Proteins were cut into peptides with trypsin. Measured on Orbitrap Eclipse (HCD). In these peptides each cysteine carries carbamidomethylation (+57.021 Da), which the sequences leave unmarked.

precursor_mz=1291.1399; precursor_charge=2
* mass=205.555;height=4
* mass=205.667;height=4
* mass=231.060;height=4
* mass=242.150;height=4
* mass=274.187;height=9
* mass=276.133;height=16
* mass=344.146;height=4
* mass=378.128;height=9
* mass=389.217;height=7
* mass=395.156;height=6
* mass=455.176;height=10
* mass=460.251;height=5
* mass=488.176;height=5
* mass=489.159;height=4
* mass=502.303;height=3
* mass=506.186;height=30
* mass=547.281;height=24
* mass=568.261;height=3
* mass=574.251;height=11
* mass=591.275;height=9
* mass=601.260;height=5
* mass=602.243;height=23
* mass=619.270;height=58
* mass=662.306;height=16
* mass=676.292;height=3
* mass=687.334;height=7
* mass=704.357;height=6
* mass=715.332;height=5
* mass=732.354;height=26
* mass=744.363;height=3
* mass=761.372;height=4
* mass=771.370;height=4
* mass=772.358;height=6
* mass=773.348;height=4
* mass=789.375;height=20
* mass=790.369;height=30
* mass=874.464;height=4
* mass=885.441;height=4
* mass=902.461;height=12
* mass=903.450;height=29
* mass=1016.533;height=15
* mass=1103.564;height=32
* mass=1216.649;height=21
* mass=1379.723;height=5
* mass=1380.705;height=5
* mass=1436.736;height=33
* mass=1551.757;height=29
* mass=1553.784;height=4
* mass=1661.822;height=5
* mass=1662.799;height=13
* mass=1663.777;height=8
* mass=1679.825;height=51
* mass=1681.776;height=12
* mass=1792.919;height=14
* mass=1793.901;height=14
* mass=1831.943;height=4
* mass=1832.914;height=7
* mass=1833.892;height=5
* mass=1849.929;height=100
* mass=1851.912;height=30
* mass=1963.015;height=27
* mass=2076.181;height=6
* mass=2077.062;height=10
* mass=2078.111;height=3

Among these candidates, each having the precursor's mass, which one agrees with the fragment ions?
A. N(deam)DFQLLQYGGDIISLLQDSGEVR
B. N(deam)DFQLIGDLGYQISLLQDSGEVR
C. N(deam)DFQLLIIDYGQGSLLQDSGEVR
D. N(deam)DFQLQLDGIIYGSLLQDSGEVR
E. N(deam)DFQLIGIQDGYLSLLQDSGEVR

Answer: E
Matching b and y ions: 16 for A, 18 for B, 15 for C, 14 for D and 22 for E.

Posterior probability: 0.95
Identified fragments: 231.060: b2+ | 242.150: internal-QL | 274.187: y2+ | 276.133: internal-FQ | 378.128: b3+ | 389.217: internal-FQL | 460.251: y4+ | 488.176: b4-H2O+ | 489.159: b4-NH3+ | 502.303: internal-FQLI | 506.186: b4+ | 547.281: y5+ | 591.275: a5+ | 601.260: b5-H2O+ | 602.243: b5-NH3+ | 619.270: b5+ | 662.306: y6+ | 704.357: a6+ | 715.332: b6-NH3+ | 732.354: b6+ | 771.370: b7-H2O+ | 789.375: b7+ | 790.369: y7+ | 874.464: a8+ | 885.441: b8-NH3+ | 902.461: b8+ | 903.450: y8+ | 1016.533: y9+ | 1103.564: y10+ | 1216.649: y11+ | 1379.723: y12+ | 1436.736: y13+ | 1551.757: y14+ | 1662.799: y15-NH3+ | 1679.825: y15+ | 1849.929: y17+ | 1963.015: y18+